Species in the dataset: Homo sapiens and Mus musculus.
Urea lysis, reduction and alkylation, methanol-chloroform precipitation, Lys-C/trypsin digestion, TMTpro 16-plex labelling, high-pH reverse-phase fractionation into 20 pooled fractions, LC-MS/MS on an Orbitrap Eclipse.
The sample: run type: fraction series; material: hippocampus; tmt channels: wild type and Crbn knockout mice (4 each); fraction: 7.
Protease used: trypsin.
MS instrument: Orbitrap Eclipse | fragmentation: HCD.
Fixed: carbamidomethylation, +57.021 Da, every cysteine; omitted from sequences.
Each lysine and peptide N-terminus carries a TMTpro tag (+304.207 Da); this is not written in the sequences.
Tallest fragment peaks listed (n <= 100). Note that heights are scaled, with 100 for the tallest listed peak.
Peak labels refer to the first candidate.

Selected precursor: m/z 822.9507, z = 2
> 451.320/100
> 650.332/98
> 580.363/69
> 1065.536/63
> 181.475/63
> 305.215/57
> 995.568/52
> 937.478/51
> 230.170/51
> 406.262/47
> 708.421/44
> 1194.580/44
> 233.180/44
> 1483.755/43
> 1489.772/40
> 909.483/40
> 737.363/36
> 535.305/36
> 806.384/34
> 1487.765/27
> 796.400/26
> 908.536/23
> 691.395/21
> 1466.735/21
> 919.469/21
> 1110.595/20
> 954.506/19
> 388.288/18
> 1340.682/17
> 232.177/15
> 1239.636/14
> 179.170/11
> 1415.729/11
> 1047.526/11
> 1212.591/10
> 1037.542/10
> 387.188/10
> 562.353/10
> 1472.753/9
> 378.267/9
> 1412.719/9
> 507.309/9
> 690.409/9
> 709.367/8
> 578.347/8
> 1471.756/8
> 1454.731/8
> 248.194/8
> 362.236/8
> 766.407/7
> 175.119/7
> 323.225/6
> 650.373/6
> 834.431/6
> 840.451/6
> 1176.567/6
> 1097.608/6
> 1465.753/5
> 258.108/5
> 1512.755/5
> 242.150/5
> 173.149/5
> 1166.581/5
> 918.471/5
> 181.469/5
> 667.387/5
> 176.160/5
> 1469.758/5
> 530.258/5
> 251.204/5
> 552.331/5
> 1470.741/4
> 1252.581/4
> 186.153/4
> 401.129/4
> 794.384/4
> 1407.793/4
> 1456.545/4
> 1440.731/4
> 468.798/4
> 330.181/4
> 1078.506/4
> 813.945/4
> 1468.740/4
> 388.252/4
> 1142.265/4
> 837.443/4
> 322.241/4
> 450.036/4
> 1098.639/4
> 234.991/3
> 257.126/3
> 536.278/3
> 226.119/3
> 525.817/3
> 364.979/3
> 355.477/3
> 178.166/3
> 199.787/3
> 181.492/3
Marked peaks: y1 +K (451.32); y2 +E (580.36); y3 +Q (708.42); y5 +SL (908.54); y6 +S (995.57); y7 +D (1110.60); y8 +E (1239.64); b1 +T (406.26); b2 +E (535.31); b3 +D (650.33); b4 +S (737.36); b6 +SL (937.48); b7 +Q (1065.54); b8 +E (1194.58); y2-H2O (562.35); y3-H2O (690.41); y3-NH3 (691.40); b5-H2O (806.38); b6-H2O (919.47); b7-H2O (1047.53); b8-H2O (1176.57); a1 (378.27); a2 (507.31); a4 (709.37); a6 (909.48); a7 (1037.54); a8 (1166.58); precursor-H2O++ (813.95); int LQ (242.15); int QE (258.11); tag ion (305.22)
Leading candidate: TEDSSLQEK
Posterior probability: 99%
Modifications: only the fixed ones; Formula: C57[13C]14H119N13[15N]4O26; Error: +0.3 ppm; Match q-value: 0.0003; Order taken from the database: S5-L6